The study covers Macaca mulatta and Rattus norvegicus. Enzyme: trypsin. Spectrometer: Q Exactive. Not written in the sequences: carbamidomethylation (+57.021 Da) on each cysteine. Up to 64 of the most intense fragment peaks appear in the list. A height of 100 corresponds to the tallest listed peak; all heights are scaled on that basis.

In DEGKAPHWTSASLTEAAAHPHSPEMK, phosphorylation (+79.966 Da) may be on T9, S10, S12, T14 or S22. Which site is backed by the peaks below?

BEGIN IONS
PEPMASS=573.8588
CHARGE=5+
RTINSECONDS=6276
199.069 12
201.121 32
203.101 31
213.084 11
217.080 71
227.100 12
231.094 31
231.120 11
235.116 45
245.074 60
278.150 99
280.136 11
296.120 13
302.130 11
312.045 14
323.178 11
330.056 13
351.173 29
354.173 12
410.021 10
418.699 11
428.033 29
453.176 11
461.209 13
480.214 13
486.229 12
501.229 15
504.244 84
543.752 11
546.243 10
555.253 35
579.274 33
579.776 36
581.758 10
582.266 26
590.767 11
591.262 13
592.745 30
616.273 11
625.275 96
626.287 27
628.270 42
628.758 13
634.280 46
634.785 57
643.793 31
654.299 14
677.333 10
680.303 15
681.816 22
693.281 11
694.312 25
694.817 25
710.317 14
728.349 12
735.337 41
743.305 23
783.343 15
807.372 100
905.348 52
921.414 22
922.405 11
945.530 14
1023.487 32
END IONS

y(10)++ at 592.745, y(11)++ at 628.270 and y(7)+ at 905.348 can be matched with the modification on S22, but not with it on T14. Supporting ion data: y(11)++ at 628.270, b(12)++ at 634.280 and y(7)+ at 905.348. Fit: S22, not S12. For y(11)++ at 628.270, b(12)++ at 634.280 and y(7)+ at 905.348, S22 gives a match and placement on S10 gives none. Assigned site S22: DEGKAPHWTSASLTEAAAHPHS[Phospho]PEMK.

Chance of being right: 0.99
Fragment annotation: 201.12 (int. SL) | 203.10 (int. TE-CO) | 213.08 (int. TE-H2O) | 217.08 (a(2)+) | 227.10 (int. PE) | 231.09 (int. TE) | 235.12 (int. PH) | 245.07 (b(2)+) | 278.15 (y(2)+) | 280.14 (int. AAH) | 302.13 (int. TEA) | 351.17 (int. AAAH) | 453.18 (y(7)++) | 461.21 (b(8)++) | 486.23 (y(4)-H2O+) | 501.23 (b(5)+) | 504.24 (y(4)+) | 543.75 (y(10)-H3PO4++) | 546.24 (b(10)-H2O++) | 555.25 (b(10)++) | 579.27 (y(11)-H3PO4++) | 579.78 (y(11)-H3PO4++ isotope) | 581.76 (b(11)-H2O++) | 590.77 (b(11)++) | 592.75 (y(10)++) | 625.28 (b(12)-H2O++) | 628.27 (y(11)++) | 634.28 (b(12)++) | 634.79 (b(12)++ isotope) | 643.79 (y(12)-H3PO4++) | 654.30 (b(19)+++) | 681.82 (b(13)-H2O++) | 694.31 (y(13)-H3PO4++) | 694.82 (y(13)-H3PO4++ isotope) | 710.32 (y(6)-H3PO4+) | 735.34 (b(7)+) | 743.31 (y(13)++) | 807.37 (y(7)-H3PO4+) | 905.35 (y(7)+) | 921.41 (b(8)+) | 922.41 (y(17)++)